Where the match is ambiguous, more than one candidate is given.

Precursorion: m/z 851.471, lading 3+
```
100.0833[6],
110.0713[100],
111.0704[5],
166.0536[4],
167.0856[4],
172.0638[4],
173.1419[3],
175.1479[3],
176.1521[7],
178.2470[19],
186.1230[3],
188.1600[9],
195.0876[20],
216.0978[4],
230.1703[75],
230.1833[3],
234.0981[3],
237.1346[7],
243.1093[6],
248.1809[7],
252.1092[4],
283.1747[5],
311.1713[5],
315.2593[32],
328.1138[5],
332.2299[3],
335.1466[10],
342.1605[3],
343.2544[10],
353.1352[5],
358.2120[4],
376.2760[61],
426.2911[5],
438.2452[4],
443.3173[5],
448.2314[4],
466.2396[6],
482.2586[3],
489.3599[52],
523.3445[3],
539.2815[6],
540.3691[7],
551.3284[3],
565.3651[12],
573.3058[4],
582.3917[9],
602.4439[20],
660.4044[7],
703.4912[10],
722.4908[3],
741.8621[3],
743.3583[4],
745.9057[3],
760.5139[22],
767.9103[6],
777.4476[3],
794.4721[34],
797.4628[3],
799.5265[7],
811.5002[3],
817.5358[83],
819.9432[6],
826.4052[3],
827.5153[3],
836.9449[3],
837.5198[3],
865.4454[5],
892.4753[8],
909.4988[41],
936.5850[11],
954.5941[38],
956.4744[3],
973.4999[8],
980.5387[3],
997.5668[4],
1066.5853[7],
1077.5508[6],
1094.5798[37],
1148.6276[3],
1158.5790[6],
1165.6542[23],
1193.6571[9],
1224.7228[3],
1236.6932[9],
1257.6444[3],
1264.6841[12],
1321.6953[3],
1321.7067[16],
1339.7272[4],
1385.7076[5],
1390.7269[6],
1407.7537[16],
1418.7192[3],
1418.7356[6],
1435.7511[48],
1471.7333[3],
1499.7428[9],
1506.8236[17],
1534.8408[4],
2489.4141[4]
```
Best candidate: [+229.1629]-IM[+15.9949]RPDDANVAGNVHGGTILK[+229.1629], probability 99%
Mods: a TMT 6/10/11-plex tag on the N-terminus, oxidation on M2 and a TMT 6/10/11-plex tag on K20
Elemental formula: C104[13C]8H188N30[15N]2O33S
Theoretical neutral mass: 2551.3946 Da
Matched intensity: 69%
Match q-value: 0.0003
Neutral mass: 2551.391 Da
Fragment matches: 110.07 -> immonium H, 817.54 -> y6, 230.17 -> tag ion, 376.28 -> y1, 489.36 -> y2, 1435.75 -> b12-CH4SO, 909.50 -> b6-CH4SO, 954.59 -> y7, 1094.58 -> b8-CH4SO, 794.47 -> b5-CH4SO, 315.26 -> a1, 760.51 -> y5, 195.09 -> HG internal, 602.44 -> y3, 1321.71 -> b11-CH4SO, 1264.68 -> b10-CH4SO, 936.59 -> y7-H2O, 703.49 -> y4, 343.25 -> b1, 582.39 -> b3-CH4SO, 1499.74 -> b12, 973.50 -> b6, 799.53 -> y6-H2O, 237.13 -> VH internal, 1158.58 -> b8, 243.11 -> AGN internal, 1385.71 -> b11, 328.11 -> PDD internal, 426.29 -> b2-CH4SO, 216.10 -> GGT internal, 252.11 -> HGG internal, 956.47 -> b6-NH3, 1224.72 -> y10, 980.54 -> b7-CH4SO, 741.86 -> b12-NH3++, 1257.64 -> b9

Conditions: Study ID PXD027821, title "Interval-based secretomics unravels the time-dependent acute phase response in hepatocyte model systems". The sample was obtained from Homo sapiens. Sample conditions: material: secretome (cell culture supernatant). enzyme=trypsin. MS/MS acquired on Q Exactive.